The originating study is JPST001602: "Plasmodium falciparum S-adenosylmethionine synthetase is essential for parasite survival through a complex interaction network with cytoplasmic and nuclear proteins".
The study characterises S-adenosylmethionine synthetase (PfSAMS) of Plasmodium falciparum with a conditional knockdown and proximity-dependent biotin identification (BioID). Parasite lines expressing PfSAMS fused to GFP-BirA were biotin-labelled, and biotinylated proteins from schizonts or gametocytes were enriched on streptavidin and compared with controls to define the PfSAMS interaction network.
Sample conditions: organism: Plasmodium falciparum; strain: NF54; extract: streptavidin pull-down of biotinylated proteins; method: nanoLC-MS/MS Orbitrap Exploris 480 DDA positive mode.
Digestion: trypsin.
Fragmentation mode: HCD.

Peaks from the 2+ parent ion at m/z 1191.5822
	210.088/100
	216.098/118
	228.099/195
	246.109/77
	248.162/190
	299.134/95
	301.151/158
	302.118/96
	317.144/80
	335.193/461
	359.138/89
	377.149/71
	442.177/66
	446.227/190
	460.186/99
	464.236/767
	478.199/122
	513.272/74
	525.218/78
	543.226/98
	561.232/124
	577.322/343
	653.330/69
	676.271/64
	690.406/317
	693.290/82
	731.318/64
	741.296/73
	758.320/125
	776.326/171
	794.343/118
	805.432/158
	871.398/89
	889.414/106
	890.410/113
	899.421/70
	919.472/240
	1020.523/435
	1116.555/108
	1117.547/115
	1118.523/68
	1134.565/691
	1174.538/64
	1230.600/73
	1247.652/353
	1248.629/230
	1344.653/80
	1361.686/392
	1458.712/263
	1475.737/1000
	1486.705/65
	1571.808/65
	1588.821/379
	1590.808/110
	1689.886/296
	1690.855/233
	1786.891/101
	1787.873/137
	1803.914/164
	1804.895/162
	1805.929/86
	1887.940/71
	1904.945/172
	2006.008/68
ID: ASSMTTNTINNLNTNDLIESTK [near certain]
PTMs: none
Elemental formula: C96H164N28O40S
Calculated monoisotopic mass: 2381.1380 Da
Precursor error: +5.0 ppm
Intensity explained: 79%
Cleavages seen: 18 of 21
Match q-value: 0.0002
Order not fixed by the main ion series: A1-S3, T21-K22
Ion assignments:
	210.088/100 (unknown)
	216.098/118 (int. TN)
	228.099/195 (b3-H2O+)
	246.109/77 (b3+)
	248.162/190 (y2+)
	299.134/95 (int. TTN-H2O)
	301.151/158 (unknown)
	302.118/96 (unknown)
	317.144/80 (int. TTN)
	335.193/461 (y3+)
	359.138/89 (b4-H2O+)
	377.149/71 (b4+)
	442.177/66 (unknown)
	446.227/190 (y4-H2O+)
	460.186/99 (b5-H2O+)
	464.236/767 (y4+)
	478.199/122 (b5+)
	513.272/74 (unknown)
	525.218/78 (unknown)
	543.226/98 (unknown)
	561.232/124 (b6-H2O+)
	577.322/343 (y5+)
	653.330/69 (unknown)
	676.271/64 (unknown)
	690.406/317 (y6+)
	693.290/82 (b7+)
	731.318/64 (unknown)
	741.296/73 (unknown)
	758.320/125 (unknown)
	776.326/171 (b8-H2O+)
	794.343/118 (b8+)
	805.432/158 (y7+)
	871.398/89 (unknown)
	889.414/106 (b9-H2O+)
	890.410/113 (b9-H2O+ isotope)
	899.421/70 (unknown)
	919.472/240 (y8+)
	1020.523/435 (y9+)
	1116.555/108 (y10-H2O+)
	1117.547/115 (y10-NH3+)
	1118.523/68 (unknown)
	1134.565/691 (y10+)
	1174.538/64 (unknown)
	1230.600/73 (unknown)
	1247.652/353 (y11+)
	1248.629/230 (unknown)
	1344.653/80 (y12-NH3+)
	1361.686/392 (y12+)
	1458.712/263 (y13-NH3+)
	1475.737/1000 (y13+)
	1486.705/65 (unknown)
	1571.808/65 (y14-NH3+)
	1588.821/379 (y14+)
	1590.808/110 (unknown)
	1689.886/296 (y15+)
	1690.855/233 (unknown)
	1786.891/101 (y16-NH3+)
	1787.873/137 (unknown)
	1803.914/164 (y16+)
	1804.895/162 (unknown)
	1805.929/86 (unknown)
	1887.940/71 (y17-NH3+)
	1904.945/172 (y17+)
	2006.008/68 (y18+)